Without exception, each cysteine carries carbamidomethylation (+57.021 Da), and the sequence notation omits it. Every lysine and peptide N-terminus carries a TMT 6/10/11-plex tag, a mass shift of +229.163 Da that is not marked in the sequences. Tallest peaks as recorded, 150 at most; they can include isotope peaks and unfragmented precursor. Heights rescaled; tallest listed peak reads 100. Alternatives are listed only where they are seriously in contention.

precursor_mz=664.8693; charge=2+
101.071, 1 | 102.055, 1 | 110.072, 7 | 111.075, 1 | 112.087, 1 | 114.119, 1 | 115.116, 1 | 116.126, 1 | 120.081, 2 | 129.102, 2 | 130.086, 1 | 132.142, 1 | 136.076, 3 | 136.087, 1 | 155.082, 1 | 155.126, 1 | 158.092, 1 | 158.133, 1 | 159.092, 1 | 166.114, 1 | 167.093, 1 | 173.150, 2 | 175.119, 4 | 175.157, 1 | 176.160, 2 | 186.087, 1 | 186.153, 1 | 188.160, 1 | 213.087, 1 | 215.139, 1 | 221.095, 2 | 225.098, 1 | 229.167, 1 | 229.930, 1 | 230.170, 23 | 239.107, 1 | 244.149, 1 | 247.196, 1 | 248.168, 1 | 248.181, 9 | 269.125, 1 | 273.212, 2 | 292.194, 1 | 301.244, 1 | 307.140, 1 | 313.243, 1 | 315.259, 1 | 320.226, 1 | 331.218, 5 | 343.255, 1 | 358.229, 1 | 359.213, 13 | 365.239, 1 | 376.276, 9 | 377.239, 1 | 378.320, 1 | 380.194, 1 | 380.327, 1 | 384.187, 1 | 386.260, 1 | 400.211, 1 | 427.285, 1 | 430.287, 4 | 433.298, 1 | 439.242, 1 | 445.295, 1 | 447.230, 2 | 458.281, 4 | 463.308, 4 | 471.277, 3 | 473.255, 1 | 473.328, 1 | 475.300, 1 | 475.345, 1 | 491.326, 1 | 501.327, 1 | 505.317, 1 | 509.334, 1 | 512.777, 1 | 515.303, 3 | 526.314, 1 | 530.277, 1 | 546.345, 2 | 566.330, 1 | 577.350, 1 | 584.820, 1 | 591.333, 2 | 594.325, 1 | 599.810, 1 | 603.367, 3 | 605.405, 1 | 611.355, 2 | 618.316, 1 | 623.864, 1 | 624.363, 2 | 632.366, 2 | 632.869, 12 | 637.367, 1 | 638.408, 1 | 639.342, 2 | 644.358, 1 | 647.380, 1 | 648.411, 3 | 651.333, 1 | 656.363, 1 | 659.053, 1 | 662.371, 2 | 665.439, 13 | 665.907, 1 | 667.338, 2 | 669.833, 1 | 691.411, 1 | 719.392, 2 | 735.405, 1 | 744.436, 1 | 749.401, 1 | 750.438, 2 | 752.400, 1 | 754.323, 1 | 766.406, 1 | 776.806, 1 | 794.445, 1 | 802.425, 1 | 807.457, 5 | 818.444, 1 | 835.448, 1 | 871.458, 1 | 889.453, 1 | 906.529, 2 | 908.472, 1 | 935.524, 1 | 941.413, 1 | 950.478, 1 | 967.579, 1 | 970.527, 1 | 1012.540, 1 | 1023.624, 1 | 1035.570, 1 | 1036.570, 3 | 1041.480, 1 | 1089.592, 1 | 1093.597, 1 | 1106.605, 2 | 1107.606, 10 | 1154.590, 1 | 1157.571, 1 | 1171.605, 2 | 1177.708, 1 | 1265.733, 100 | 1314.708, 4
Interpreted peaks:
* 376.28 = y1 +K
* 463.31 = y2 +S
* 871.46 = y6
* 970.53 = y7 +V
* 359.21 = b1 +E
* 458.28 = b2 +V
* 515.30 = b3 +G
* 662.37 = b4 +F
* 719.39 = b5 +G
* 445.30 = y2-H2O
* 546.35 = y3-CH4SO
* 603.37 = y4-CH4SO
* 750.44 = y5-CH4SO
* 807.46 = y6-CH4SO
* 906.53 = y7-CH4SO
* 644.36 = b4-H2O
* 802.43 = b6-CH4SO
* 331.22 = a1
* 430.29 = a2
* 632.87 = parent-CH4SO(2+)
* 102.06 = Imm-E
* 120.08 = Imm-F
* 230.17 = whole tag
Leading candidate: EVGFGM[+15.9949]SK (98%)
Molecular formula: C53[13C]8H99N11[15N]2O17S
Precursor error: +2.2 ppm
Intensity explained: 29%
Bond coverage: 7 of 7
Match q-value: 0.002
Measured neutral mass: 1327.724 Da

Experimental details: Sample organism: Staphylococcus aureus. Sample details: tmt mix: ticagrelor doses and temperatures (2D thermal proteome profiling). The protein sample was treated with trypsin for digestion. Source instrument: Q Exactive.